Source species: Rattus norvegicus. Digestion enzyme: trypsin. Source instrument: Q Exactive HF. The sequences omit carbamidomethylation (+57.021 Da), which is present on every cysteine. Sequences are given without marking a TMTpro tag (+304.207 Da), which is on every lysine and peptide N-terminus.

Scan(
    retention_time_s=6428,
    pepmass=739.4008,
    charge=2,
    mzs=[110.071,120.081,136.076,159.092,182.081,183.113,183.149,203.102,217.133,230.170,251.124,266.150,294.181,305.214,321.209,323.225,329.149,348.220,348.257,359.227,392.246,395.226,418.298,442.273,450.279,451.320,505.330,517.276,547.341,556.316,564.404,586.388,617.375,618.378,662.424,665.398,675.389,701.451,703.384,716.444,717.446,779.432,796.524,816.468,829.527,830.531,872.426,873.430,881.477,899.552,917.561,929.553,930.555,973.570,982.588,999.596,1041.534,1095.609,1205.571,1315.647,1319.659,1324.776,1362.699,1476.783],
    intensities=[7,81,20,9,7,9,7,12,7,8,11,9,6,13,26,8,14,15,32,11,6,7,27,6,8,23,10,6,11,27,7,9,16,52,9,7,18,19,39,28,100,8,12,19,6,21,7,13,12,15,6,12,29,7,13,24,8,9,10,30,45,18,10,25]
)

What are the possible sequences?
LEAVLSTMFY
ID confidence: firm

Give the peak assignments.
120.08 -> immonium F | 136.08 -> immonium Y | 182.08 -> y(1) | 305.21 -> whole tag | 329.15 -> y(2) | 418.30 -> b(1) | 547.34 -> b(2) | 618.38 -> b(3) | 717.45 -> b(4) | 830.53 -> b(5) | 899.55 -> b(6)-H2O | 917.56 -> b(6)

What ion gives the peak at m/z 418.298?
The signal at m/z 418.298 is annotated b(1): the first residue (L), charge 1+.

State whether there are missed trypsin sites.
It has none.

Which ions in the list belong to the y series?
y1 and y2.